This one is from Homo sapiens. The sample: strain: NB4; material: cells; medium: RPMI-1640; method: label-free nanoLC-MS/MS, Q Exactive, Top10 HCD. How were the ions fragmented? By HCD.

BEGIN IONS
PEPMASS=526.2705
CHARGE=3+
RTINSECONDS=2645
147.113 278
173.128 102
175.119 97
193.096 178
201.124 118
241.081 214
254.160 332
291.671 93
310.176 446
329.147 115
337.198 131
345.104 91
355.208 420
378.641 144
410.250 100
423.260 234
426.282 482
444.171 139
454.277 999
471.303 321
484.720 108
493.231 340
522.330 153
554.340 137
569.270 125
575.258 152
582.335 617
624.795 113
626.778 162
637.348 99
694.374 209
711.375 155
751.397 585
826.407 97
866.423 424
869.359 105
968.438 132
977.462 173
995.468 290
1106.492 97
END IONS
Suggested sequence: RPTVQEDGGDVIYK
Match confidence: 0.99
Precursor error: +0.2 ppm
Protein match: NFU1 iron-sulfur cluster scaffold homolog, mitochondrial (NFU1, Q9UMS0)
Residues: 182-195
Precursor neutral mass: 1575.790 Da
Residues whose order the peaks leave open: R1-P2
Matched peaks:
147.113  y1
310.176  y2
423.260  y3
522.330  y4
637.348  y5
694.374  y6
751.397  y7
866.423  y8
995.468  y9
254.160  b2
355.208  b3
454.277  b4
582.335  b5
291.671  b5 2+
711.375  b6
826.407  b7
977.462  y9-H2O
1106.492  y10-NH3
337.198  b3-H2O
426.282  a4
554.340  a5
173.128  internal-TV-CO
201.124  internal-TV
329.147  internal-GGDV
345.104  internal-DGGD